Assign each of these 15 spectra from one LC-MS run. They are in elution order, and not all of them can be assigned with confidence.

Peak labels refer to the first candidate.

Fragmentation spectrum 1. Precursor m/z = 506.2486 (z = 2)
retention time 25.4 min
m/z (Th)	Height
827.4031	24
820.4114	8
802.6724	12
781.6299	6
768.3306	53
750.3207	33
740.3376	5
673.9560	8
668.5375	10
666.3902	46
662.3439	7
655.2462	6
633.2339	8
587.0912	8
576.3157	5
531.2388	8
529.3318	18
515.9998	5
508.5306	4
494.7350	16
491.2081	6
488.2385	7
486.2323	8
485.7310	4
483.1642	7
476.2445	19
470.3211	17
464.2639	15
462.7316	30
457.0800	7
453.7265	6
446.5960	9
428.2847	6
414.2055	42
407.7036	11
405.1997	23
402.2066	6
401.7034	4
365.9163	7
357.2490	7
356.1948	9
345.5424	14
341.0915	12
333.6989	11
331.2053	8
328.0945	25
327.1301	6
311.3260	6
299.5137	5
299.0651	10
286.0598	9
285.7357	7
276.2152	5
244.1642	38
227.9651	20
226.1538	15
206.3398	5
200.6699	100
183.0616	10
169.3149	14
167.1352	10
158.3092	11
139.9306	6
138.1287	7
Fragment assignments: y2 +PK 244.16, y3 +L 357.25, y4 +A 428.28, y5 +T 529.33, y6 +H 666.39, y6(2+) 333.70, y7 +C[+58.0055] 827.40, y7(2+) 414.21, y8(2+) +P 462.73, b4 483.16, b6 +TA 655.25, b7 +L 768.33, y2-H2O 226.15, y7-H2O(2+) 405.20, y8-H2O(2+) 453.73, b3-H2O 328.09, b7-H2O 750.32, a7 740.34
Top candidate: SPC[+58.0055]HTALPK
Confidence in the match: 0.90
Alternatives: none in contention

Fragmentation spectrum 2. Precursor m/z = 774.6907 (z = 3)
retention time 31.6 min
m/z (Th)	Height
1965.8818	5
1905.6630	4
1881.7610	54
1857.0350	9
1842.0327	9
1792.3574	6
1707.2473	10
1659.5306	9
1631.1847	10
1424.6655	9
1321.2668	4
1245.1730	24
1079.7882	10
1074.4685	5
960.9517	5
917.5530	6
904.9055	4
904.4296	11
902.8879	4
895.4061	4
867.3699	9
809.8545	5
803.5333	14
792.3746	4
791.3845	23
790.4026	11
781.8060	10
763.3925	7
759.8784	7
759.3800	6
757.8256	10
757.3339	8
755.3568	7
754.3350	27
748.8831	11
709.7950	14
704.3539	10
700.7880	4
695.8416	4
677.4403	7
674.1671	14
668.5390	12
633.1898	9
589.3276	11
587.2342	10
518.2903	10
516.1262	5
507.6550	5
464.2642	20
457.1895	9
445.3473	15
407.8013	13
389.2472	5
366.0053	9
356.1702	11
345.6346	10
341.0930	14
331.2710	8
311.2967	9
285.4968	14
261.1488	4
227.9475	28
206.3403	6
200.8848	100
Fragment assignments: y3 +ITR 389.25, y4 +E 518.29, y5 +A 589.33, y6 +N(deam) 704.35, y7 +S 791.38, y17(2+) 960.95, b13(2+) 709.80, b15(2+) +IS 809.85, b16(2+) +N(deam) 867.37, b17(2+) +A 902.89, b20(2+) +EIT 1074.47, y16-H2O(2+) 895.41, b13-H2O(2+) 700.79, b14-H2O(2+) 757.33, b14-NH3(2+) 757.83
Top candidate: TGNEIDATKDDEQ(deam)ISN(deam)AEITR
Confidence in the match: 0.75
Alternatives: TGN(deam)EIDATKDDEQISN(deam)AEITR - 0.05
Positional isomers that this scan does not fully resolve.

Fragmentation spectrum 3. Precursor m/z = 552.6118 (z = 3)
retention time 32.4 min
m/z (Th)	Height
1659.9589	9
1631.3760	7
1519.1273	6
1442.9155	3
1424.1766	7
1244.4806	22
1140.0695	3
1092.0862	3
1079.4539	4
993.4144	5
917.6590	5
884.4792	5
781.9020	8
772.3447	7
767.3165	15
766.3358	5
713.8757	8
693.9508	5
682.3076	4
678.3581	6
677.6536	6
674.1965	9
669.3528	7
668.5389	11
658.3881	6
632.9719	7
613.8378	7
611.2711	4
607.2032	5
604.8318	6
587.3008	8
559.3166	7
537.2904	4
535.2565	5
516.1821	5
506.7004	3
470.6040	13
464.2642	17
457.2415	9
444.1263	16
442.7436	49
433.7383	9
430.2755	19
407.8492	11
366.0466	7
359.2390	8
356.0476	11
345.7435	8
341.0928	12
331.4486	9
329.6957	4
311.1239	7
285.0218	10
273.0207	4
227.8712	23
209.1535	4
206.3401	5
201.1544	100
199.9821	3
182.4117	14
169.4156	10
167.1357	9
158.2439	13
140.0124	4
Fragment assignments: y3 +ALR 359.24, y4 +A 430.28, y5 +E 559.32, y6 +V 658.39, y6(2+) 329.70, y8 +PE 884.48, y8(2+) 442.74, y11(2+) +DKV 613.84, y12(2+) +E 678.36, y13(2+) +A 713.88, b7 772.34, y8-H2O(2+) 433.74, y11-H2O(2+) 604.83, y12-H2O(2+) 669.35
Top candidate: N(deam)NAEDKVPEVEAALR
Confidence in the match: 0.45
Alternatives: NN(deam)AEDKVPEVEAALR - 0.45

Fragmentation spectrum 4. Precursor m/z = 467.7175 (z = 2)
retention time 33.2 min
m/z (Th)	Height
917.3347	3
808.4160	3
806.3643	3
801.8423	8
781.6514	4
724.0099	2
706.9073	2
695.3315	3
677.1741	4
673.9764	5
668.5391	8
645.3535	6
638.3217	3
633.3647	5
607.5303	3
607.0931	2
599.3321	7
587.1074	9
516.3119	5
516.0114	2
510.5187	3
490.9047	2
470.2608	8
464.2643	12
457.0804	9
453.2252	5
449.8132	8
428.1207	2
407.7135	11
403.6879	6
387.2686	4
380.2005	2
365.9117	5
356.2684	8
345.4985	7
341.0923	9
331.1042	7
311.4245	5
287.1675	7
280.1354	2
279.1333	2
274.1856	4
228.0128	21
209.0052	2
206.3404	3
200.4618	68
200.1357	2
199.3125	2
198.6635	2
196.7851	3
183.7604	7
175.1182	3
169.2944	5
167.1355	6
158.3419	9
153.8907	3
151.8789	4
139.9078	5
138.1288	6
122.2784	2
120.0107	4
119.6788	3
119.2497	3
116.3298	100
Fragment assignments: y1 +R 175.12, y2 +V 274.19, y3 +L 387.27, y4 +E 516.31, y5 +E 645.35, y6 +C[+58.0055] 806.36, y6(2+) 403.69
Top candidate: AGC[+58.0055]EELVR
Confidence in the match: 0.90
Alternatives: none in contention

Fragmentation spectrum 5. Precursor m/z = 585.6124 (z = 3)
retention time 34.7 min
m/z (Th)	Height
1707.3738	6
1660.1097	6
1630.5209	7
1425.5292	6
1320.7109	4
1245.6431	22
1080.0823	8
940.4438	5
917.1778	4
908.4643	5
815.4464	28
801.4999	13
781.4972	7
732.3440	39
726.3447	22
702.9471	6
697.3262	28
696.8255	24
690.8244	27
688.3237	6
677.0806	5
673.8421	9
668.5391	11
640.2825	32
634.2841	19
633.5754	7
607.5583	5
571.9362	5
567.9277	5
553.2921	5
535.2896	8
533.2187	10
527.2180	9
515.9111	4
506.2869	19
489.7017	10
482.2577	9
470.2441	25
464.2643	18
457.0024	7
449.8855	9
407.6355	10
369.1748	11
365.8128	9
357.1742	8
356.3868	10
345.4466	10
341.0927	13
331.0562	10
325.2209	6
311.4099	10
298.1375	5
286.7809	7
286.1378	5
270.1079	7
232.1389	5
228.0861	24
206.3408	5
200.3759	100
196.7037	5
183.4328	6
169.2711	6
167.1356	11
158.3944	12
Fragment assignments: none made
Top candidate: no peptide assigned

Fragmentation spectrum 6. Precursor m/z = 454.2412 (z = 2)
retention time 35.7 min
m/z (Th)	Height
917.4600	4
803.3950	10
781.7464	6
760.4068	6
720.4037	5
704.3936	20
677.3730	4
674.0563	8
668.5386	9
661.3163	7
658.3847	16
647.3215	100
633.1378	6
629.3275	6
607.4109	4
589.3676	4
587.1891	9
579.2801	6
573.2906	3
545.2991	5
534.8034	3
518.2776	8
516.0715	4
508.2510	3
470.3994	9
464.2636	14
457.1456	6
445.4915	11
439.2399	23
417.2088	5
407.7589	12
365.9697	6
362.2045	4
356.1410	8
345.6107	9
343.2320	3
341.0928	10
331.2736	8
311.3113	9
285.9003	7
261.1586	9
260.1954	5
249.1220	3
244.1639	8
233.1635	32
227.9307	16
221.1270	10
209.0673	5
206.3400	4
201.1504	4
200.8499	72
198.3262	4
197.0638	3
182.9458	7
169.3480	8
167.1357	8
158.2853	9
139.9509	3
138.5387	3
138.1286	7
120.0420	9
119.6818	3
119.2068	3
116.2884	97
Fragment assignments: y2 +IK 260.20, y4 +EQ(deam) 518.28, y5 +Q(deam) 647.32, y6 +L 760.41, b2 +FL 261.16, a2 233.16, a3 362.20
Top candidate: FLQ(deam)EQ(deam)IK
Confidence in the match: 0.95
Alternatives: none in contention

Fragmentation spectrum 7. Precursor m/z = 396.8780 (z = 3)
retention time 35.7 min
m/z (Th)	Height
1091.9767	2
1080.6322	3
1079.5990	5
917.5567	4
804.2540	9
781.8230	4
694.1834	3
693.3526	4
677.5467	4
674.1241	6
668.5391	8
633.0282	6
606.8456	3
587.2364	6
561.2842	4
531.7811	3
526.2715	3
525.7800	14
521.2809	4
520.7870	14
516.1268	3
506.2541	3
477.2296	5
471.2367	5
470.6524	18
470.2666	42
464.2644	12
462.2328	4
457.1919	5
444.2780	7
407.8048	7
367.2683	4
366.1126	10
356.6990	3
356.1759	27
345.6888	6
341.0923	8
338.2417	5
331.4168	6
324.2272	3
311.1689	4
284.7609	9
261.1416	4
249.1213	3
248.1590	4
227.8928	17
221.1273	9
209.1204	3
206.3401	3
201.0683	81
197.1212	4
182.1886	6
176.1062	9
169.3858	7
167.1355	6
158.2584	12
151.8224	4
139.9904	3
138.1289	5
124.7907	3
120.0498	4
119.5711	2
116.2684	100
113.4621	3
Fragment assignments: none made
Top candidate: unknown

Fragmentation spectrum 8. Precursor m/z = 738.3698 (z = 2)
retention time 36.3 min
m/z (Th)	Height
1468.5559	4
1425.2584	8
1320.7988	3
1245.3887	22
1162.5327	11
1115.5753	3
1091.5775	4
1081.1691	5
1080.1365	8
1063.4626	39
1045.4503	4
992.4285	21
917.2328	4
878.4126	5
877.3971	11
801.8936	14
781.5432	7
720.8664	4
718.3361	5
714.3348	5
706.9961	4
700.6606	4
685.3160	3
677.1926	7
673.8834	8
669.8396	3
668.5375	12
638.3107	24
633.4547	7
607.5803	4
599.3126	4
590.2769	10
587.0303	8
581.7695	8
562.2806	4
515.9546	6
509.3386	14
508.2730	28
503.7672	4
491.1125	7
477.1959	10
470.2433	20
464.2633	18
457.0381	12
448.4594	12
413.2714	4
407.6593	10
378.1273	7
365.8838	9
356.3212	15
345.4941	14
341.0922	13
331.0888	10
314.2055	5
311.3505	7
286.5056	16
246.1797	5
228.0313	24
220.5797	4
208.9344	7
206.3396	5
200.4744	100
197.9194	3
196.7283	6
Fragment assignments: y5 599.31, y6 +D 714.33, y7 +Y 877.40, y8 +D 992.43, y9 +A 1063.46, y10 +V 1162.53, y10(2+) 581.77, y11(2+) +L 638.31, b3 +SIL 314.21, b4 +V 413.27, y9-H2O 1045.45
Top candidate: SILVADYDHSVEK
Confidence in the match: 0.98
Alternatives: none in contention

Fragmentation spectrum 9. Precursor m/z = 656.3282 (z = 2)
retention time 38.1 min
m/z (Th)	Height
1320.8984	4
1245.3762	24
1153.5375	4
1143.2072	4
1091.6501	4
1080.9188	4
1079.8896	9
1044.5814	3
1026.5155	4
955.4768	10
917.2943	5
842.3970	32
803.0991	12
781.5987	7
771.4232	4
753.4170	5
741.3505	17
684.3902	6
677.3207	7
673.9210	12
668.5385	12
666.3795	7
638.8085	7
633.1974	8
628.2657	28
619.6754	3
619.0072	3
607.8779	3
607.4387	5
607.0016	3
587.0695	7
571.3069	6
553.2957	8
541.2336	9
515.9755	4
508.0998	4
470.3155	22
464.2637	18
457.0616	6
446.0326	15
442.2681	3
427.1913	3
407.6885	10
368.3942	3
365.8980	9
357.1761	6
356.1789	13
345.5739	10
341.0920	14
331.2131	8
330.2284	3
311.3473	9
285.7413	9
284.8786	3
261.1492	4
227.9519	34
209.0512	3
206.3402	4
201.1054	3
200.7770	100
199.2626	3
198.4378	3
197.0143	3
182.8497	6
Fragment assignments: y4 427.19, y5 +N 541.23, y6 +S 628.27, y7 +L 741.35, y8 +T 842.40, y9 +L 955.48, y10 +A 1026.52, b4 357.18, b6 +LT 571.31, b7 +L 684.39, b8 +S 771.42, b6-H2O 553.30, b7-H2O 666.38, b8-H2O 753.42
Top candidate: DGLALTLSNDVHG
Confidence in the match: 0.99
Alternatives: none in contention

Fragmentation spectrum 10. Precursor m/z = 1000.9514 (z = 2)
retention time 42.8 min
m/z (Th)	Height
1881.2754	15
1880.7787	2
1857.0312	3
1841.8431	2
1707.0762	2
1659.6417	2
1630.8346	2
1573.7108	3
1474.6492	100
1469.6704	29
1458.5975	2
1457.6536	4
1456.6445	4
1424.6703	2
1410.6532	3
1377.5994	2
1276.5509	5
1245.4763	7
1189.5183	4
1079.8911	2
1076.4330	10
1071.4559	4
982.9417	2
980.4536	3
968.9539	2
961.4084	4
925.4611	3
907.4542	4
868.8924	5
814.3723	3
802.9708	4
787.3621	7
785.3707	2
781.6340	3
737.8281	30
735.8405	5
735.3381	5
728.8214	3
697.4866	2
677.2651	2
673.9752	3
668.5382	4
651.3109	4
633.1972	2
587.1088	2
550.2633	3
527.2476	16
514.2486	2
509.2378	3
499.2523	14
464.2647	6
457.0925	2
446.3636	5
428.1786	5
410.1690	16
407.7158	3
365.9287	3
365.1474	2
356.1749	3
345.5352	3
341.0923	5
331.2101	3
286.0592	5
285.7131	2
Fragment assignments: y4 550.26, y5 +T 651.31, y6 +Y 814.37, y7 +M[+15.9949] 961.41, y8 +D 1076.43, y9 +L 1189.52, y10 +S 1276.55, y11 +T 1377.60, y12 +P 1474.65, y12(2+) 737.83, y13 +V 1573.71, y13(2+) 787.36, y14(2+) +Y 868.89, b3 +YTY 428.18, b4 +V 527.25, b8 925.46, y12-CH4SO 1410.65, y12-H2O 1456.64, y12-H2O(2+) 728.82, b3-H2O 410.17, b4-H2O 509.24, b8-H2O 907.45, a4 499.25, precursor-CH4SO(2+) 968.95, int PTSLD 514.25, y12-H2O isotope 1457.65
Top candidate: YTYVPTSLDM[+15.9949]YTTC[+58.0055]LR
Confidence in the match: 0.90
Alternatives: none in contention

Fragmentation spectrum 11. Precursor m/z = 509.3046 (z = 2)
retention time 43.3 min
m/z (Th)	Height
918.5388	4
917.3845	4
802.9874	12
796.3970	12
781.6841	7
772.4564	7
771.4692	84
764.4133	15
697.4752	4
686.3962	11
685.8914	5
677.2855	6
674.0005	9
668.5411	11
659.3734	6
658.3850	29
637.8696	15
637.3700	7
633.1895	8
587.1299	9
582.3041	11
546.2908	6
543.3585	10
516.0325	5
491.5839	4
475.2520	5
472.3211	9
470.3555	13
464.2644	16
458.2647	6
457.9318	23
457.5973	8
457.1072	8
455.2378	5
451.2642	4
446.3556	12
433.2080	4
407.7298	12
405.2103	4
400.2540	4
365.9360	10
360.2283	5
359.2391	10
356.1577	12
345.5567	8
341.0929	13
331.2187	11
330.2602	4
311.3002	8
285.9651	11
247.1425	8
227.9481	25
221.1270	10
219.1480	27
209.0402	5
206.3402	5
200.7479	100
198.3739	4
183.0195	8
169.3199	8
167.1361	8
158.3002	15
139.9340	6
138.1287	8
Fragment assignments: y3 +LRA 359.24, y4 +L 472.32, y5 +A 543.36, y6 +D 658.39, y7 +L 771.47, y8 +F 918.54, b2 +VF 247.14, b3 +L 360.23, b4 +D 475.25, b5 +A 546.29, b6 +L 659.37, b7 +L 772.46, y8-NH3(2+) 451.26, a2 219.15
Top candidate: VFLDALLRA
Confidence in the match: 0.99
Alternatives: none in contention

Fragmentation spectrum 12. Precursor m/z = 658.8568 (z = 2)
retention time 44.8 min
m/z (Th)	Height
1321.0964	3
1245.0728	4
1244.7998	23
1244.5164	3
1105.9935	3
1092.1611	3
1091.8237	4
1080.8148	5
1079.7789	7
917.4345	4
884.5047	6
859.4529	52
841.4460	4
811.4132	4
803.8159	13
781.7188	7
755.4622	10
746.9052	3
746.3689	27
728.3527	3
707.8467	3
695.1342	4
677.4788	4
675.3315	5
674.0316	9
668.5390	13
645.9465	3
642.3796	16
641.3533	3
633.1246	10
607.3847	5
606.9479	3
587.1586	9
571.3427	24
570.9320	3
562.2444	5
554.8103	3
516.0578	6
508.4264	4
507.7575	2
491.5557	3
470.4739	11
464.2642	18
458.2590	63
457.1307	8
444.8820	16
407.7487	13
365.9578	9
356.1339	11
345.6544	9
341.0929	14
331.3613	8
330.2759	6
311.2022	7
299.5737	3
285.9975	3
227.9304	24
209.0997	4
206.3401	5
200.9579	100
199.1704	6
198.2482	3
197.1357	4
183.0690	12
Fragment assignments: y4 458.26, y5 +L 571.34, y6 +A 642.38, y7 +L 755.46, y8 +Q(deam) 884.50, b5 562.24, b6 +L 675.33, b7 +A 746.37, b8 +L 859.45, b7-H2O 728.35, b8-H2O 841.45
Top candidate: GFDLQ(deam)LALPVDK
Confidence in the match: 0.85
Alternatives: none in contention

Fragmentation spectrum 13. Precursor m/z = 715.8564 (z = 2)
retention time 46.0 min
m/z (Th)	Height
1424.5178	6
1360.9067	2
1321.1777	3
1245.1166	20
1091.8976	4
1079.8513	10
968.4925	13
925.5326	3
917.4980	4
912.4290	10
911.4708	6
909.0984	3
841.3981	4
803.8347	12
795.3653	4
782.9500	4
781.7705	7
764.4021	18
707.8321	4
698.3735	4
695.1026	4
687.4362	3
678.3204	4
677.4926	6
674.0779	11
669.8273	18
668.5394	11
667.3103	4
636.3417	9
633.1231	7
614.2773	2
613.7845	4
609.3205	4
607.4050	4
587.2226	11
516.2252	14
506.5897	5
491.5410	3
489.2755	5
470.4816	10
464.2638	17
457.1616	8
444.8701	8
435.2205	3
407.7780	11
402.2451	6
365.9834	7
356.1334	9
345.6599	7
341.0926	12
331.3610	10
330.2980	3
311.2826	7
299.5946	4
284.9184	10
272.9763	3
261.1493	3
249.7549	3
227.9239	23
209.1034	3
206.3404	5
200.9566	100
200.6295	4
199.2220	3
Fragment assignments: y4 402.25, y5 +S 489.28, y6 +F 636.34, y8 +GA 764.40, y9 +F 911.47, y10 +G 968.49, b6 667.31, b8 +GA 795.37
Top candidate: LSDFGFGAFSGLGR
Confidence in the match: 0.90
Alternatives: none in contention

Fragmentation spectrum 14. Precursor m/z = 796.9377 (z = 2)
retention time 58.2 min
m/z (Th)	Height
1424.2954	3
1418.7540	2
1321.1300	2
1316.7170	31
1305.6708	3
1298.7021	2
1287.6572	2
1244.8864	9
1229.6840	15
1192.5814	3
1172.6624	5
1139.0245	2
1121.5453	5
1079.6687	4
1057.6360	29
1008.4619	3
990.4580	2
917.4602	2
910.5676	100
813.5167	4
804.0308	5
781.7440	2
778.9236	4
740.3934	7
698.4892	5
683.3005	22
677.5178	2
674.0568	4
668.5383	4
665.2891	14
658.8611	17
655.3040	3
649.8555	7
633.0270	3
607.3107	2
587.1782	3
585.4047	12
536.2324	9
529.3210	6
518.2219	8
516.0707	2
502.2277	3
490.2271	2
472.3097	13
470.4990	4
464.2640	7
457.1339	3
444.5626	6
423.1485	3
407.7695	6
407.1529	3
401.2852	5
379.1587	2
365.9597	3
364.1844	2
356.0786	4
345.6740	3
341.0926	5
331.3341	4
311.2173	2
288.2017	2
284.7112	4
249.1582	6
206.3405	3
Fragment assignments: y2 +LR 288.20, y3 +L 401.29, y5 +LA 585.40, y6 +I 698.49, y7 +D 813.52, y8 +P 910.57, y9 +F 1057.64, y9(2+) 529.32, y10 +D 1172.66, y11 +G 1229.68, y12 +S 1316.72, y12(2+) 658.86, y13(2+) +Y 740.39, b3 +LYS 364.18, b5 +GD 536.23, b6 +F 683.30, b9 +PDI 1008.46, b10 +L 1121.55, b11 +A 1192.58, b12 +L 1305.67, b13 +L 1418.75, y12-H2O 1298.70, y12-H2O(2+) 649.86, b5-H2O 518.22, b6-H2O 665.29, b9-H2O 990.46, b12-H2O 1287.66, a2 249.16, a6 655.30, int SGDF 407.15, int YSGD 423.15
Top candidate: LYSGDFPDILALLR
Confidence in the match: 0.99
Alternatives: none in contention

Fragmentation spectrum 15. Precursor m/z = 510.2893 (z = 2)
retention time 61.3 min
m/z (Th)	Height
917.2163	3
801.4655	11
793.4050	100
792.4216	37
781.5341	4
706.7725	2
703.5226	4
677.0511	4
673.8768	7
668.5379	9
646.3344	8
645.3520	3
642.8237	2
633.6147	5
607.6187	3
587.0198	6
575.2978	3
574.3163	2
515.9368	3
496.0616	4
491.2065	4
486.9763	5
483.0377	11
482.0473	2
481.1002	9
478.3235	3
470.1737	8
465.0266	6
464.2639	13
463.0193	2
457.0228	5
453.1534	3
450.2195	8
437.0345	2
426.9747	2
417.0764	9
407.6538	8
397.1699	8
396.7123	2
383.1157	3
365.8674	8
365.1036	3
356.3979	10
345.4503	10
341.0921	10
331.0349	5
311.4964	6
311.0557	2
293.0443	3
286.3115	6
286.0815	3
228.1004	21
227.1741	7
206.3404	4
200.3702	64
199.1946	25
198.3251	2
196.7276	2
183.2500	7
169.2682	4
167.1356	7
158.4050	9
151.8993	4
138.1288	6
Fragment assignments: y5 575.30, y6 +A 646.33, y7 +F 793.41, b2 +LI 227.17, b5 +FAE 574.32
Top candidate: LIFAEN(deam)AIK
Confidence in the match: 0.70
Alternatives: none in contention

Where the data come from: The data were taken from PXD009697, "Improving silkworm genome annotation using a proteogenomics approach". Source organism: Bombyx mori. Proteins extracted, separated by SDS-PAGE, in-gel digested; peptides analysed by shotgun nanoflow LC-MS/MS on an Ettan MDLC system coupled to an LTQ-Orbitrap. Digestion protease: trypsin. Instrument | LTQ Orbitrap.